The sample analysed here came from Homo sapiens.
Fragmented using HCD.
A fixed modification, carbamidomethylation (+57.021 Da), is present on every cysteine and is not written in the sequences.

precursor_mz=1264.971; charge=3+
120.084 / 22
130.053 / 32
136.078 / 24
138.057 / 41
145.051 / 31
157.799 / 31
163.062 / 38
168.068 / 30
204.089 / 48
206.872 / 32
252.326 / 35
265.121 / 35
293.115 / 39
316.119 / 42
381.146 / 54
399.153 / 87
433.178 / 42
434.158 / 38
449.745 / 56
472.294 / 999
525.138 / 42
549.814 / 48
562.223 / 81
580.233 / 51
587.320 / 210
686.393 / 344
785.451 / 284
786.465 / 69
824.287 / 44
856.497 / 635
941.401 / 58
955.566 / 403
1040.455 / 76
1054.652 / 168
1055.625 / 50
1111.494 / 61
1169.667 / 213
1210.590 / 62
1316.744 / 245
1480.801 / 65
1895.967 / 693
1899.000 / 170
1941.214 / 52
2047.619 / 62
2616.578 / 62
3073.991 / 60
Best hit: (+43.01)-QFFEDRHSAIKLRPKEGETYFDVVAVVDPVTR picked at isotope +1
Probability: 0.85
Lower-ranked matches: -
Modifications: carbamylation on the N-terminus
Formula: C171H263N47O51
Theoretical neutral mass: 3790.9431 Da
Matched intensity: 71%
Bonds covered: 10 of 31
Protein's organism: Homo sapiens
Residues the ladder does not order: Q1-K15, E16-Y20, P29-R32
Annotated peaks: 472.294 is y4+, 1895.967 is y17+, 856.497 is y8+, 955.566 is y9+, 686.393 is y6+, 785.451 is y7+, 1316.744 is y12+, 1169.667 is y11+, 587.320 is y5+, 1054.652 is y10+, 316.119 is internal EGE, 265.121 is internal TY, 136.078 is immonium Y, 120.084 is immonium F